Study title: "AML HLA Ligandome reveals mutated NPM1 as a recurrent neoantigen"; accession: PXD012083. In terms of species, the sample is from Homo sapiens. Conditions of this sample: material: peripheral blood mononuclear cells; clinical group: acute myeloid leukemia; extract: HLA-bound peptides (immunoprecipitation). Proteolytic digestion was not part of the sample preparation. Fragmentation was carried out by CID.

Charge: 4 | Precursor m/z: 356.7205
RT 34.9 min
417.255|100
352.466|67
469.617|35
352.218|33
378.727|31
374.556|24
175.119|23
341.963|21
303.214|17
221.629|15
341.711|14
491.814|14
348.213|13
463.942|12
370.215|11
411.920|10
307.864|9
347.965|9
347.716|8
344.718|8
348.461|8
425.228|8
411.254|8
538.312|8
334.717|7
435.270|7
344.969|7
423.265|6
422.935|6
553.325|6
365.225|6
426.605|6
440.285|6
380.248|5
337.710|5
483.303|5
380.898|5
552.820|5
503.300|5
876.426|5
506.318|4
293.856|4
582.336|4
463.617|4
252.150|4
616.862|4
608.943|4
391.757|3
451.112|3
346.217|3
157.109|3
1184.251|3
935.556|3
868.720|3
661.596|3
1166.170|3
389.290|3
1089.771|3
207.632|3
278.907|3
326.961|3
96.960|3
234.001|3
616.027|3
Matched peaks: {"157.109": "y1-18", "175.119": "y1", "221.629": "b3^2", "252.150": "y4^2", "303.214": "y2", "307.864": "b7^3", "334.717": "b5^2", "352.218": "precursor-18^4", "352.466": "precursor-17^4", "370.215": "y6-17^2", "374.556": "b9^3", "378.727": "y6^2", "380.248": "y9^3", "417.255": "b10^3", "425.228": "b3-17", "435.270": "y7^2", "483.303": "y8-17^2", "491.814": "y8^2", "503.300": "y4", "538.312": "b4-17", "552.820": "b9-17^2", "553.325": "b9-17^2 13C", "582.336": "internal PRAEK", "616.862": "b10-17^2"}
Proposed peptide: [Acetyl]-SRRLLPRAEKR 0.99
Modifications: acetylation on the N-terminus; Chemical formula: C60H110N24O16; Bonds covered: 7 of 10; From protein: Heterogeneous nuclear ribonucleoprotein L (HNRNPL, P14866); Protein's organism: Homo sapiens; Precursor neutral mass: 1422.853 Da; Order not shown by the fragments: S1-R2, P6-R7, A8-E9